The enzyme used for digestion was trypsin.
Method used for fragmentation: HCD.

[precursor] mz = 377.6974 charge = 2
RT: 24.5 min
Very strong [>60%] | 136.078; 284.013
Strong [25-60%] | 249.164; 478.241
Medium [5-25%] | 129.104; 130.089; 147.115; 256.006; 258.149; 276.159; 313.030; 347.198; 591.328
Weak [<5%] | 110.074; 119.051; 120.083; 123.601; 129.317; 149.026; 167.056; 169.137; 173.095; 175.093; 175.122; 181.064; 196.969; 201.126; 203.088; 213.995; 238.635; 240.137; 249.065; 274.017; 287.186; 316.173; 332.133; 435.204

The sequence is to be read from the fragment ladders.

The neutral mass of the precursor (m/z 377.6974, 2+) is 753.380 Da.

Reading from the C-terminal end, the y series starts at water plus a proton (19.018):
y1 147.115: +128.097 = K
y2 276.159: +129.044 = E
y3 347.198: +71.039 = A
y4 478.241: +131.043 = M
y5 591.328: +113.087 = L/I
Mass difference, last y ion to MH+: 163.06 = Y

For the matched peptide, YLMAEK, the calculated mass is 753.373 Da. These steps cannot tell L from I.

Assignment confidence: 0.99
Identified fragments:
129.104: y1-H2O+
130.089: y1-NH3+
136.078: immonium Y
147.115: y1+
175.093: internal MA-CO
203.088: internal MA
249.164: a2+
258.149: y2-H2O+
276.159: y2+
316.173: internal LMA
332.133: internal MAE
347.198: y3+
478.241: y4+
591.328: y5+